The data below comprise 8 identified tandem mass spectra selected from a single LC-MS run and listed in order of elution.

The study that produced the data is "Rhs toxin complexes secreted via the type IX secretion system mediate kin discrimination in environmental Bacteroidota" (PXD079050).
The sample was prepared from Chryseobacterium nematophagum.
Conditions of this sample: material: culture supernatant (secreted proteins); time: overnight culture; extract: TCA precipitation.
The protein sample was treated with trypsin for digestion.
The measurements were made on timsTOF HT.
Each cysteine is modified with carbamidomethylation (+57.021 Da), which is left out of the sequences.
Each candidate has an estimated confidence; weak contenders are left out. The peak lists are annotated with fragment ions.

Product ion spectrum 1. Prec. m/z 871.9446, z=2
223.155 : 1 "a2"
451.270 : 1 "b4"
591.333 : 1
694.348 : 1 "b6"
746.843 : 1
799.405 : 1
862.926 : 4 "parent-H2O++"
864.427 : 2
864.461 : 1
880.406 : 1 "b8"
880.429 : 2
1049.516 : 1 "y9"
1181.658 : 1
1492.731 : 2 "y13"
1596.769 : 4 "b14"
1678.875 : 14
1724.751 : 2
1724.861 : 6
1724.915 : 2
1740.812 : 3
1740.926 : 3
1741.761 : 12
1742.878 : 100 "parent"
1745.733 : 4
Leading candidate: HISINEADKQAM[Oxidation]LEK
Estimated probability: 0.90
Elemental formula: C73H123N21O26S
Matched intensity: 67%
Bond coverage: 5 of 14

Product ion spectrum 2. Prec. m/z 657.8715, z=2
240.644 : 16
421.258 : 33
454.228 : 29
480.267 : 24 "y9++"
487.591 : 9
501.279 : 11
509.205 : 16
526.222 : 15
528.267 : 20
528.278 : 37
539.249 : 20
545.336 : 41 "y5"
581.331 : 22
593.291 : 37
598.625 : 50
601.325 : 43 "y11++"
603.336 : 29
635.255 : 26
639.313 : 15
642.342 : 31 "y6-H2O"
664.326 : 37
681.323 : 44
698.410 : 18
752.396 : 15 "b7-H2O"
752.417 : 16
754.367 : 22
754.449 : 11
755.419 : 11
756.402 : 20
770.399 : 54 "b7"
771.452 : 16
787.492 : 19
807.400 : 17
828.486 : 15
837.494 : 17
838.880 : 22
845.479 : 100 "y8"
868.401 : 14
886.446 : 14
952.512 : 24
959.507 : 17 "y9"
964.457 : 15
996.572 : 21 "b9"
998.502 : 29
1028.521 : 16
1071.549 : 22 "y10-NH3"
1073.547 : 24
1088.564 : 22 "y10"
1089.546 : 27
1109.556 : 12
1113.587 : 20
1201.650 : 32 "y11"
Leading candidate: IIENGKDILDGK
Estimated probability: 0.99
Elemental formula: C57H99N15O20
Matched intensity: 33%
Bond coverage: 6 of 11

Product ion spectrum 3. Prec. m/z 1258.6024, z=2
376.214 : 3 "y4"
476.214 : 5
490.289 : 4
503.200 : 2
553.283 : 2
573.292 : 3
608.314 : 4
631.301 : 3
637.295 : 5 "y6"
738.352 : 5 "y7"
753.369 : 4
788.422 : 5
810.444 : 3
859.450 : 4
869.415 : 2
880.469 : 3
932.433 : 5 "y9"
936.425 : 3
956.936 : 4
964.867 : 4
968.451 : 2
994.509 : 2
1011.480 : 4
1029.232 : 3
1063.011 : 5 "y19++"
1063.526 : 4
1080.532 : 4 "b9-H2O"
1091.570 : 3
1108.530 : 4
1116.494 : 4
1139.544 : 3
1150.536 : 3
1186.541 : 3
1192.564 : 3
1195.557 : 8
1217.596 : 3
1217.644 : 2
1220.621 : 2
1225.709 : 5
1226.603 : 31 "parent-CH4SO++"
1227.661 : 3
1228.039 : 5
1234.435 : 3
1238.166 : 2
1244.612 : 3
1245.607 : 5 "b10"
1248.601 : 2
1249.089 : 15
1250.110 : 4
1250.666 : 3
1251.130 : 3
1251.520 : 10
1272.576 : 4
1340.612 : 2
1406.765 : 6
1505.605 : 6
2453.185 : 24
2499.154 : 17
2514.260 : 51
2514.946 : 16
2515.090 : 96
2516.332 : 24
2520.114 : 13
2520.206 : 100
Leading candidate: YIDKSYIQSFPNQGHTM[Oxidation]NASAK
Estimated probability: 0.90
Elemental formula: C110H166N30O36S
Matched intensity: 10%
Bond coverage: 6 of 21

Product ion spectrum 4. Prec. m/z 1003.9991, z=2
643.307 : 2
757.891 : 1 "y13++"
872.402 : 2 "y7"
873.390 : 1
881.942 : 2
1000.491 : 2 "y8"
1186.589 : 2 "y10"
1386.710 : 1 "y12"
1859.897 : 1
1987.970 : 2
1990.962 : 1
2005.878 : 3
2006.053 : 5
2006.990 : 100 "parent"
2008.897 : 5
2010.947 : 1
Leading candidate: IESYQSISVKPMYYGNK
Estimated probability: 0.90
Elemental formula: C91H139N21O28S
Matched intensity: 82%
Bond coverage: 5 of 16

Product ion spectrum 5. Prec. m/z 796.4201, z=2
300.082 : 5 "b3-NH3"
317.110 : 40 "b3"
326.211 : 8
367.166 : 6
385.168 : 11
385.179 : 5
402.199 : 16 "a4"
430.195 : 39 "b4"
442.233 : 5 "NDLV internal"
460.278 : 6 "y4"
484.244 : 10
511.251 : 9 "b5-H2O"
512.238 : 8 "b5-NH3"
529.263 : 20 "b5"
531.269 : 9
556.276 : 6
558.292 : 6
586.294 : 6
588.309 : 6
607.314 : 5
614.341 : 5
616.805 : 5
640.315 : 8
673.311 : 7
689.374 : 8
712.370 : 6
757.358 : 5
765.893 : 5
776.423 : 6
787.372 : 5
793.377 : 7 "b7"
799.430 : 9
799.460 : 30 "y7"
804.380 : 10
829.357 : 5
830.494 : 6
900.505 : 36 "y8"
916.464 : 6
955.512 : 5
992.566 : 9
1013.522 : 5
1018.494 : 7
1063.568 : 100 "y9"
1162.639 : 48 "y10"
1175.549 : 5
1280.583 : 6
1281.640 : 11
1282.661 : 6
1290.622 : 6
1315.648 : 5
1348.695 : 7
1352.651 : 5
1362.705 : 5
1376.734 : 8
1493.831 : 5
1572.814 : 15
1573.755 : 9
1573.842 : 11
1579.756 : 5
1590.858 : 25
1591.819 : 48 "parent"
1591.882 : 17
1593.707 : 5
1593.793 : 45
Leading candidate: SNDLVYTPIEEAIK
Estimated probability: 0.90
Elemental formula: C71H114N16O25
Matched intensity: 51%
Bond coverage: 6 of 13

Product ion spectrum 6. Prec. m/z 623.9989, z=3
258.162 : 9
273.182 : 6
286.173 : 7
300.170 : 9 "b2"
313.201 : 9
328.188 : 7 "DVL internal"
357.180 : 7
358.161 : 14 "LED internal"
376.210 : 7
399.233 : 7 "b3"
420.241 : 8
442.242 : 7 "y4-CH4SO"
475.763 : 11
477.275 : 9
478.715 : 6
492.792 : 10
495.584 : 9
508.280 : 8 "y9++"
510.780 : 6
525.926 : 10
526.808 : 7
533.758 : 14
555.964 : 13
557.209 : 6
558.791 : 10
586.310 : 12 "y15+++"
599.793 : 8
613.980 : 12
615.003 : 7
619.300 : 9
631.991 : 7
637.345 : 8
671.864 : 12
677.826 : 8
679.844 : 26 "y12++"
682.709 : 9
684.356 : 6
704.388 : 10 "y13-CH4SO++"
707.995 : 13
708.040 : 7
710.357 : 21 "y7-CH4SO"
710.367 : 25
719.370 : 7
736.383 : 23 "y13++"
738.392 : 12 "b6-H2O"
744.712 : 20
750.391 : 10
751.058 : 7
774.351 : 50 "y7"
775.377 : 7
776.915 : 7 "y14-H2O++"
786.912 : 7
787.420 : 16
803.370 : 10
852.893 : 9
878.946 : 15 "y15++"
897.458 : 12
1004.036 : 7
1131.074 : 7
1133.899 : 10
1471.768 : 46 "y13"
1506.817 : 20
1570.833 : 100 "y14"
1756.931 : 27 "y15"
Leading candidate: IWVLEDVLKPGNM[Oxidation]PSR
Estimated probability: 0.90
Elemental formula: C84H136N22O24S
Matched intensity: 47%
Bond coverage: 6 of 15

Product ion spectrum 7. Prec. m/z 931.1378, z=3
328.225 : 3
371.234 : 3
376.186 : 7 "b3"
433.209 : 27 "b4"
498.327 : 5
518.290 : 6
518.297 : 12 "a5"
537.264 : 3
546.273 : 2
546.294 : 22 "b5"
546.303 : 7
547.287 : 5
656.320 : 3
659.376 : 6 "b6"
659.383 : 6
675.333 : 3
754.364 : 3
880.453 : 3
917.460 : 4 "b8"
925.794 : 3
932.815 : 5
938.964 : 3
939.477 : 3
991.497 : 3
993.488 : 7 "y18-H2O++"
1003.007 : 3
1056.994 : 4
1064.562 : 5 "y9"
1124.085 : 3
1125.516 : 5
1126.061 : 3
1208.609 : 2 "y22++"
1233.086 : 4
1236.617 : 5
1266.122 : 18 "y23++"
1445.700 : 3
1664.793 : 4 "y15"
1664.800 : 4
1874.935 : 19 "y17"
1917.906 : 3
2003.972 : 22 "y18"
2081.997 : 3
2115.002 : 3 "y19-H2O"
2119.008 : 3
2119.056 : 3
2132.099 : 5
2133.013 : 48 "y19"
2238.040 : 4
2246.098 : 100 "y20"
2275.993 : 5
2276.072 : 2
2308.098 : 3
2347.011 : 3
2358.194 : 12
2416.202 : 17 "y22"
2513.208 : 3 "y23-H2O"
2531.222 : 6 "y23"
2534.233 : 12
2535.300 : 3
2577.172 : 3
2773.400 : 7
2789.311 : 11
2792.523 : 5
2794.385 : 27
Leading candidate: FIDGIIEEPLGGAHYDPDTTYLNLK
Estimated probability: 0.90
Elemental formula: C128H191N29O41
Matched intensity: 60%
Bond coverage: 9 of 24

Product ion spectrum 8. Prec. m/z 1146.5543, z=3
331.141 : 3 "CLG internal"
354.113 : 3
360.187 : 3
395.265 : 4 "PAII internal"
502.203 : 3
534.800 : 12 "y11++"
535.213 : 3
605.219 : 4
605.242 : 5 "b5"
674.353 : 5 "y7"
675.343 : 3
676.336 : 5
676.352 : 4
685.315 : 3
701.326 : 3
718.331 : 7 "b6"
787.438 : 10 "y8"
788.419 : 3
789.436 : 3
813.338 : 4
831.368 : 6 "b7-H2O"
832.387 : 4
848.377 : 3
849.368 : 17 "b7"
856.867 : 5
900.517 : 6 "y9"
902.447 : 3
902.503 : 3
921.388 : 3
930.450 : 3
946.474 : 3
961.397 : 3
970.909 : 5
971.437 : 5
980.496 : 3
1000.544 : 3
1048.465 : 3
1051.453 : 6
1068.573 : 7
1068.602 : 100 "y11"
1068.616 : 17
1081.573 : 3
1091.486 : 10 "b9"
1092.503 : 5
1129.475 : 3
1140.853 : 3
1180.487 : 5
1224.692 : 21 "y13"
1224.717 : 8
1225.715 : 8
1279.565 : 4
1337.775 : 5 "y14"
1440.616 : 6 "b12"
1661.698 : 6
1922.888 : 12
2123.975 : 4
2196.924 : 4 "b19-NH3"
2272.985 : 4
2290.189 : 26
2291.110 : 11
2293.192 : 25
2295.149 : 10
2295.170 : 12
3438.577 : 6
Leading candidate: M[Oxidation]IPCSLMLEGEYGQSDICLGVPAIIGANGVEK
Estimated probability: 0.90
Elemental formula: C147H241N37O49S4
Matched intensity: 44%
Bond coverage: 11 of 31